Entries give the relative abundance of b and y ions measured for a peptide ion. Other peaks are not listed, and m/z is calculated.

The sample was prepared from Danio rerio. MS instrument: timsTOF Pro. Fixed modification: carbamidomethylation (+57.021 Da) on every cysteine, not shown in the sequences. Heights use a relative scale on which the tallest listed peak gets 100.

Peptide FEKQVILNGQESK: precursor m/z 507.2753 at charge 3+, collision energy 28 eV
(234.145,25%) [y(2)], (267.140,17%) [b(4)++], (277.118,21%) [b(2)], (363.187,14%) [y(3)], (405.213,4%) [b(3)], (444.743,19%) [y(8)++], (491.246,35%) [y(4)], (533.272,39%) [b(4)], (548.267,32%) [y(5)], (622.354,32%) [y(11)++],
(632.340,35%) [b(5)], (662.310,100%) [y(6)], (686.875,19%) [y(12)++], (745.424,15%) [b(6)], (775.394,37%) [y(7)], (888.479,4%) [y(8)], (1115.605,4%) [y(10)]

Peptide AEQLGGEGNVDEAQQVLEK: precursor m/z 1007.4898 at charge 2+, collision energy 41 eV
(276.155,18%) [y(2)], (329.146,100%) [b(3)], (389.239,68%) [y(3)], (442.230,32%) [b(4)], (488.308,39%) [y(4)], (499.251,24%) [b(5)], (556.273,17%) [b(6)], (616.366,7%) [y(5)], (685.315,20%) [b(7)], (742.337,24%) [b(8)],
(744.425,7%) [y(6)], (815.462,31%) [y(7)], (856.380,6%) [b(9)], (944.505,16%) [y(8)], (955.448,25%) [b(10)], (1059.532,18%) [y(9)], (1070.475,20%) [b(11)], (1158.600,33%) [y(10)], (1329.664,7%) [y(12)], (1398.613,7%) [b(14)],
(1572.750,20%) [y(15)]

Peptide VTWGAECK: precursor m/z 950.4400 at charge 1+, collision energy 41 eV
(307.143,70%) [y(2)], (436.186,54%) [y(3)], (507.223,68%) [y(4)], (515.261,57%) [b(5)], (564.245,100%) [y(5)], (644.304,62%) [b(6)], (750.324,30%) [y(6)], (804.334,35%) [b(7)], (851.372,24%) [y(7)]

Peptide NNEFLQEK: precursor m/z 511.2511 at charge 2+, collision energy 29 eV
(229.093,34%) [b(2)], (276.155,93%) [y(2)], (358.136,51%) [b(3)], (404.214,100%) [y(3)], (505.204,36%) [b(4)], (517.298,62%) [y(4)], (618.288,12%) [b(5)], (664.366,78%) [y(5)], (793.409,9%) [y(6)], (875.389,31%) [b(7)],
(907.452,29%) [y(7)]